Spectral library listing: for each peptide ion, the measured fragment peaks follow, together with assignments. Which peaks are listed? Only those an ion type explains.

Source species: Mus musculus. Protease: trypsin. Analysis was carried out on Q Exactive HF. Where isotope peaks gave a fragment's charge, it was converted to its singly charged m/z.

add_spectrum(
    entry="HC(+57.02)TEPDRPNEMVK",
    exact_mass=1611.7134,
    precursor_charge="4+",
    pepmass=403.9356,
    mz=[147.113,110.072,129.102,102.055,130.086,1085.541,399.145,104.053,246.181,709.327,381.134,133.043,298.097,437.234,112.087,377.221,228.171],
    relInt=[100,91,85,75,61,50,39,36,35,22,21,19,10,8,8,7,5],
    assignment=["y1","imm H","y1-H2O","imm E","y1-NH3","y9","b3","imm M","y2","int(PDRPNE)","b3-H2O","imm C(cam)","b2","y7 2+","imm R-NH3","y3","y2-H2O"]
)
Confidence in the match: almost certain, 99%

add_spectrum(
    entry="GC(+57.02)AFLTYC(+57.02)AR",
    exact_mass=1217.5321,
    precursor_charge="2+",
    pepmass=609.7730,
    mz=[930.452,175.119,783.384,670.298,289.097,1001.487,218.060,569.252,136.076,120.081],
    relInt=[100,88,85,74,60,54,53,15,12,11],
    assignment=["y7","y1","y6","y5","b3","y8","b2","y4","imm Y","imm F"]
)
Confidence in the match: almost certain, 99%